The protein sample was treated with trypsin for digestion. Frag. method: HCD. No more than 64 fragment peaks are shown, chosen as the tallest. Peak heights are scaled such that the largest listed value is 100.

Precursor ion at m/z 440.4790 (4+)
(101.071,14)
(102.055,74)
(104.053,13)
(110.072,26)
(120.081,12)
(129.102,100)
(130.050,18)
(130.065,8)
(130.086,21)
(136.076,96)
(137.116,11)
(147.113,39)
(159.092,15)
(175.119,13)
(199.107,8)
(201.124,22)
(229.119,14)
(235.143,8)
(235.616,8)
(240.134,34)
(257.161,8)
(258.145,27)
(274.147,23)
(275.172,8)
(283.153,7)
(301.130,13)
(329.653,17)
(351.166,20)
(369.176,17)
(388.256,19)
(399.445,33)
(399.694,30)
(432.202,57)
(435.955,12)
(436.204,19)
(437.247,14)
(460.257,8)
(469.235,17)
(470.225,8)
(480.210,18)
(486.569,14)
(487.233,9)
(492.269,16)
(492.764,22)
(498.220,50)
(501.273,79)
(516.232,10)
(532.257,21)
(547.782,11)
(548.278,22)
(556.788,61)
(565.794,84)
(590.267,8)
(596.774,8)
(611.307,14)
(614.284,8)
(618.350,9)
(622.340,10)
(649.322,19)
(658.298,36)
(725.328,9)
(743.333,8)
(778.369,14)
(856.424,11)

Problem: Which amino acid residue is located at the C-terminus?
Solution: Lysine (K)

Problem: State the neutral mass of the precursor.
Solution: 1757.887 Da; that is (m/z − 1.00728) times 4.

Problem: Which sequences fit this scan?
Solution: EKEELEQREAELQK (very strong)

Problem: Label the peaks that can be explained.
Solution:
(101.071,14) imm. Q
(102.055,74) a1
(104.053,13) unassigned
(110.072,26) unassigned
(120.081,12) unassigned
(129.102,100) y1-H2O
(130.050,18) unassigned
(130.065,8) unassigned
(130.086,21) y1-NH3
(136.076,96) unassigned
(137.116,11) unassigned
(147.113,39) y1
(159.092,15) unassigned
(175.119,13) unassigned
(199.107,8) unassigned
(201.124,22) unassigned
(229.119,14) unassigned
(235.143,8) unassigned
(235.616,8) unassigned
(240.134,34) b2-H2O
(257.161,8) y2-H2O
(258.145,27) b2
(274.147,23) unassigned
(275.172,8) y2
(283.153,7) unassigned
(301.130,13) unassigned
(329.653,17) unassigned
(351.166,20) unassigned
(369.176,17) b3-H2O
(388.256,19) y3
(399.445,33) unassigned
(399.694,30) unassigned
(432.202,57) unassigned
(435.955,12) unassigned
(436.204,19) unassigned
(437.247,14) y7(2+)
(460.257,8) unassigned
(469.235,17) unassigned
(470.225,8) unassigned
(480.210,18) unassigned
(486.569,14) unassigned
(487.233,9) unassigned
(492.269,16) y8-H2O(2+)
(492.764,22) y8-NH3(2+)
(498.220,50) b4-H2O
(501.273,79) y8(2+)
(516.232,10) b4
(532.257,21) unassigned
(547.782,11) unassigned
(548.278,22) unassigned
(556.788,61) y9-H2O(2+)
(565.794,84) y9(2+)
(590.267,8) unassigned
(596.774,8) unassigned
(611.307,14) b5-H2O
(614.284,8) unassigned
(618.350,9) unassigned
(622.340,10) y10(2+)
(649.322,19) unassigned
(658.298,36) unassigned
(725.328,9) unassigned
(743.333,8) unassigned
(778.369,14) unassigned
(856.424,11) unassigned

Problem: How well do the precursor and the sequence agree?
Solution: By calculation the m/z is 440.4772, which means an error of +4.2 ppm.

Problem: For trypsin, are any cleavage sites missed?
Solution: 2 in total, after K2 and R8.

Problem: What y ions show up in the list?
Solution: y1, y2, y3, y7, y8, y9 and y10.